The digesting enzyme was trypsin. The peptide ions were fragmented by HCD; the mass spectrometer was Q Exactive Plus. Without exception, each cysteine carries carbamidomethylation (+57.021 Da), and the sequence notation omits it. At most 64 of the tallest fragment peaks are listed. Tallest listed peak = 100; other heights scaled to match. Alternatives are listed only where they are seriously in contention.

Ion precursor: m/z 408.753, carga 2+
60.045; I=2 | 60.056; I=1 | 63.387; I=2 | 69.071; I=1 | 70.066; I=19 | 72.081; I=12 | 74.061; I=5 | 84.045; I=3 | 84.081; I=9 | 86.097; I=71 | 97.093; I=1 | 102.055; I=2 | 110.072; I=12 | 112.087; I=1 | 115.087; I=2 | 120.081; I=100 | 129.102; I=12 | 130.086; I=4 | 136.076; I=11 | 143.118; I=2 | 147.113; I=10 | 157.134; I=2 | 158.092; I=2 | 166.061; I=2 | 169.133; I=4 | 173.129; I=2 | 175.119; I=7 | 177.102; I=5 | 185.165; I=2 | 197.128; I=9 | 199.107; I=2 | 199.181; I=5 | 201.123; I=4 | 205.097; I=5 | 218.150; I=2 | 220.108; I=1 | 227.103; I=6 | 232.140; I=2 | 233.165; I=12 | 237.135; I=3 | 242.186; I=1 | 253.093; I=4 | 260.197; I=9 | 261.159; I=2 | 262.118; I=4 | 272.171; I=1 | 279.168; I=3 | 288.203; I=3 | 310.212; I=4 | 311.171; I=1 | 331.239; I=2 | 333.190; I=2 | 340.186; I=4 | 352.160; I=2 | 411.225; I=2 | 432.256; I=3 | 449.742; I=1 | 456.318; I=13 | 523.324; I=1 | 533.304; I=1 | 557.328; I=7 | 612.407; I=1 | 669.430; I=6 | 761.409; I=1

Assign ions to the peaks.
  147.11 y1+
  260.20 y2+
  456.32 y4+
  612.41 y6+
  669.43 y7+
  205.10 b2+
  262.12 b3+
  129.10 y1-H2O+
  130.09 y1-NH3+
  242.19 y2-H2O+
  177.10 a2+
  169.13 VP-CO internal
  197.13 VP internal
  310.21 PVI internal
  311.17 GGVP internal
  70.07 P immonium
  72.08 V immonium
  84.08 K-NH3 immonium
  86.10 L/I immonium
  120.08 F immonium

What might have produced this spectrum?
FGGVPVIK (prob. 99%)

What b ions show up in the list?
b2 and b3.

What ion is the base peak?
You are looking at F immonium at m/z 120.081, which corresponds to the immonium ion of phenylalanine.

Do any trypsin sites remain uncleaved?
No site was missed.